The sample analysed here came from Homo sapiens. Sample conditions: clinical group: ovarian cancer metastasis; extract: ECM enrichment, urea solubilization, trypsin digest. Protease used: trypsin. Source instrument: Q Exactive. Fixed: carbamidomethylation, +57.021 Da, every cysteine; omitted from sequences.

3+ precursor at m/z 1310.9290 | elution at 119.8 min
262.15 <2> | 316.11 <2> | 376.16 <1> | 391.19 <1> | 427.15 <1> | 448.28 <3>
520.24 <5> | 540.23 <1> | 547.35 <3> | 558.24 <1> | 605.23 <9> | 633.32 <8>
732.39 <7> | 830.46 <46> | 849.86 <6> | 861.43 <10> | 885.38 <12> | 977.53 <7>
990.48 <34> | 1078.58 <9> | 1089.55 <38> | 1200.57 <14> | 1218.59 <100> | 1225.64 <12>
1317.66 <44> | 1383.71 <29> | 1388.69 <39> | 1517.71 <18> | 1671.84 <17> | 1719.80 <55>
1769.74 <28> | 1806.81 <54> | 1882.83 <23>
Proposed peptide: EGEELGEGERPEEDAAALELSSDEAVEVEEVIEESR (0.99)
Modified residues: none
Molecular formula: C161H256N42O72
Calculated mass: 3929.7662 Da
Protein: Caveolae-associated protein 1 (CAVIN1, Q6NZI2)
Position in protein: 182-217
Measured neutral mass: 3929.765 Da
Marked peaks:
  262.15 y2
  316.11 b3
  391.19 y3
  427.15 b4-H2O
  520.24 y4
  540.23 b5-H2O
  558.24 b5
  633.32 y5
  732.39 y6
  849.86 b16 2+
  861.43 y7
  885.38 b17 2+
  990.48 y8
  1089.55 y9
  1200.57 y10-H2O
  1218.59 y10
  1317.66 y11
  1388.69 y12
  1517.71 y13
  1719.80 y15
  1769.74 b17
  1806.81 y16
  1882.83 b18